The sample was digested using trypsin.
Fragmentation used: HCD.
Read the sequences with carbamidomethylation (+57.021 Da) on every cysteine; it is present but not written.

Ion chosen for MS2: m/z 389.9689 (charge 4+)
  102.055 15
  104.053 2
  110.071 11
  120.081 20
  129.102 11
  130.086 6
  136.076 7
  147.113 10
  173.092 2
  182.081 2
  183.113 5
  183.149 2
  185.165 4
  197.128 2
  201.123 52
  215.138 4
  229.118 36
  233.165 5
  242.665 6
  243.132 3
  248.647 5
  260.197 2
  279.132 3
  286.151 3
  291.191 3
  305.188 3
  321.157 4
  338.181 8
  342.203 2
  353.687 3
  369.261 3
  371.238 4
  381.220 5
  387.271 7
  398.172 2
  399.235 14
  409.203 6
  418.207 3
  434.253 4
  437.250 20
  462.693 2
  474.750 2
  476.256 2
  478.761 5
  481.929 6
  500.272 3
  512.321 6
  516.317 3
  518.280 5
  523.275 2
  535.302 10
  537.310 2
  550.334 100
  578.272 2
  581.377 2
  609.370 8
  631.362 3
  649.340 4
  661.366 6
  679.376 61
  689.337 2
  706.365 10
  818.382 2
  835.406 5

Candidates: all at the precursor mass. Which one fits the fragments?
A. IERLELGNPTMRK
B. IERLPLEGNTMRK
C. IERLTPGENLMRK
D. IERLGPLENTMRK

Choose B, IERLPLEGNTMRK.

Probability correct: 0.99
Peak labels: 147.11 (y1) | 434.25 (y3) | 535.30 (y4) | 649.34 (y5) | 706.37 (y6) | 353.69 (y6^2+) | 835.41 (y7) | 418.21 (y7^2+) | 474.75 (y8^2+) | 523.28 (y9^2+) | 481.93 (y12^3+) | 243.13 (b2) | 399.24 (b3) | 512.32 (b4) | 609.37 (b5) | 305.19 (b5^2+) | 129.10 (y1-18) | 130.09 (y1-17) | 518.28 (y4-17) | 689.34 (y6-17) | 818.38 (y7-17) | 409.20 (y7-18^2+) | 381.22 (b3-18) | 215.14 (a2) | 371.24 (a3) | 581.38 (a5) | 102.06 (imm E) | 104.05 (imm M)